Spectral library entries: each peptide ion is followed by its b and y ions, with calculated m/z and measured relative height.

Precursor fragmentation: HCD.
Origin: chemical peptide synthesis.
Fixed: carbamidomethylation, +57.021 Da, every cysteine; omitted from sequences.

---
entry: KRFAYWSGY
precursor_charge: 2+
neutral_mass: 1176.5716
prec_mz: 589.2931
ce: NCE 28
peakList:
  182.081: 100  # y1
  239.103: 80  # y2
  285.203: 7  # b2
  326.135: 42  # y3
  333.690: 2  # b5²⁺
  426.729: 23  # b6²⁺
  432.272: 2  # b3
  470.245: 51  # b7²⁺
  498.756: 43  # b8²⁺
  503.309: 16  # b4
  512.214: 12  # y4
  666.372: 35  # b5
  675.277: 2  # y5
  852.452: 49  # b6
  939.484: 22  # b7
  996.505: 22  # b8
  1049.484: 4  # y8

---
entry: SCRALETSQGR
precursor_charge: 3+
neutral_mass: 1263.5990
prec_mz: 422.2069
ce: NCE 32
peakList:
  175.119: 25  # y1
  202.589: 13  # b3²⁺
  232.140: 40  # y2
  238.108: 10  # b4²⁺
  248.070: 3  # b2
  274.643: 3  # y5²⁺
  294.650: 3  # b5²⁺
  359.171: 8  # b6²⁺
  360.199: 65  # y3
  404.171: 33  # b3
  447.231: 96  # y4
  475.208: 56  # b4
  509.275: 15  # y9²⁺
  548.279: 100  # y5
  588.292: 60  # b5
  589.291: 27  # y10²⁺
  677.321: 33  # y6
  717.335: 54  # b6
  790.405: 7  # y7
  818.383: 6  # b7

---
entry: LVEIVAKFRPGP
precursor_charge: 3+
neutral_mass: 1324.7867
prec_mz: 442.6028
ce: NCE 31
peakList:
  116.071: 3  # y1
  213.160: 45  # b2
  213.627: 10  # y4²⁺
  342.202: 36  # b3
  351.208: 10  # y6²⁺
  386.727: 15  # y7²⁺
  426.246: 100  # y4
  436.261: 41  # y8²⁺
  455.286: 5  # b4
  492.803: 30  # y9²⁺
  557.324: 58  # y10²⁺
  573.314: 64  # y5
  606.859: 33  # y11²⁺
  701.409: 34  # y6
  772.446: 63  # y7
  871.515: 38  # y8
  984.599: 6  # y9

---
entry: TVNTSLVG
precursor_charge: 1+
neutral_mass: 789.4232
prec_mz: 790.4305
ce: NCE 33
peakList:
  175.108: 13  # y2
  201.123: 99  # b2
  315.166: 100  # b3
  416.214: 68  # b4
  503.246: 23  # b5
  616.330: 18  # b6
  715.398: 6  # b7

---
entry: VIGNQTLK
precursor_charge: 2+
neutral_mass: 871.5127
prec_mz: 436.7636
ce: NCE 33
peakList:
  147.113: 13  # y1
  213.160: 8  # b2
  260.197: 8  # y2
  361.245: 10  # y3
  387.229: 1  # y7²⁺
  489.303: 5  # y4
  603.346: 5  # y5
  660.367: 100  # y6
  773.452: 24  # y7

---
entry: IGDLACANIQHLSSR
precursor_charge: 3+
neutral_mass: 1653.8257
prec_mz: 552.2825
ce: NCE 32
peakList:
  171.113: 23  # b2
  175.119: 7  # y1
  262.151: 8  # y2
  286.140: 100  # b3
  349.183: 35  # y3
  399.224: 4  # b4
  420.738: 3  # y7²⁺
  462.267: 30  # y4
  470.261: 2  # b5
  477.759: 10  # y8²⁺
  513.278: 21  # y9²⁺
  593.293: 79  # y10²⁺
  599.326: 53  # y5
  628.812: 87  # y11²⁺
  685.354: 25  # y12²⁺
  727.385: 54  # y6
  742.867: 21  # y13²⁺
  771.378: 69  # y14²⁺
  815.372: 4  # b8
  840.469: 20  # y7
  954.512: 31  # y8
  1025.549: 32  # y9
  1185.579: 22  # y10
  1193.573: 2  # b11
  1256.616: 8  # y11

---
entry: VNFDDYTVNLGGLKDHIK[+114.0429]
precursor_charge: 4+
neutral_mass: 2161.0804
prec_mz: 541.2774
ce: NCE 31
peakList:
  214.119: 57  # b2
  261.156: 47  # y1
  361.187: 7  # b3
  374.240: 24  # y2
  434.256: 5  # y6²⁺
  436.586: 2  # y11³⁺
  462.767: 18  # y7²⁺
  476.214: 5  # b4
  491.277: 58  # y8²⁺
  511.299: 9  # y3
  547.819: 41  # y9²⁺
  591.241: 28  # b5
  604.841: 100  # y10²⁺
  626.326: 13  # y4
  650.330: 2  # y16³⁺
  654.375: 72  # y11²⁺
  704.899: 68  # y12²⁺
  754.421: 10  # y5
  786.431: 15  # y13²⁺
  843.944: 20  # y14²⁺
  855.352: 8  # b7
  867.505: 7  # y6
  901.458: 24  # y15²⁺
  924.526: 13  # y7
  974.992: 3  # y16²⁺
  981.548: 37  # y8
  1094.632: 7  # y9
  1208.675: 6  # y10

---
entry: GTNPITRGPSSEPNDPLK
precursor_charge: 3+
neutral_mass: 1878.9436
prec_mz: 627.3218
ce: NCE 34
peakList:
  147.113: 28  # y1
  159.076: 8  # b2
  260.197: 6  # y2
  273.119: 4  # b3
  342.190: 9  # y6²⁺
  357.250: 73  # y3
  370.172: 2  # b4
  472.277: 4  # y4
  491.259: 2  # b10²⁺
  586.320: 3  # y5
  648.831: 6  # y12²⁺
  683.372: 42  # y6
  699.355: 29  # y13²⁺
  755.897: 27  # y14²⁺
  762.358: 2  # b15²⁺
  804.423: 100  # y15²⁺
  812.415: 4  # y7
  861.444: 16  # y16²⁺
  867.426: 5  # b17²⁺
  899.447: 4  # y8
  986.479: 4  # y9
  1083.532: 3  # y10
  1140.553: 4  # y11
  1197.586: 2  # b12

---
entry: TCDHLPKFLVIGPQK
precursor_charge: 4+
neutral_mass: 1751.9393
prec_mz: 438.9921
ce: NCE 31
peakList:
  147.113: 9  # y1
  186.616: 7  # y3²⁺
  215.126: 4  # y4²⁺
  257.589: 3  # b4²⁺
  262.086: 6  # b2
  271.668: 6  # y5²⁺
  275.171: 5  # y2
  314.131: 5  # b5²⁺
  372.224: 33  # y3
  377.113: 2  # b3
  426.705: 5  # b7²⁺
  429.246: 100  # y4
  500.239: 18  # b8²⁺
  514.171: 25  # b4
  536.285: 3  # b14³⁺
  542.330: 46  # y5
  556.781: 29  # b9²⁺
  563.853: 2  # y10²⁺
  606.316: 13  # b10²⁺
  627.255: 30  # b5
  641.398: 6  # y6
  724.308: 2  # b6
  754.482: 2  # y7
  852.403: 6  # b7
  901.551: 2  # y8
  999.472: 2  # b8
  1112.556: 2  # b9

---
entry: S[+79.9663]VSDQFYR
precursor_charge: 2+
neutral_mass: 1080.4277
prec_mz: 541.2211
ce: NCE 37
peakList:
  175.119: 85  # y1
  338.182: 50  # y2
  485.251: 67  # y3
  613.309: 100  # y4
  728.336: 43  # y5
  815.368: 26  # y6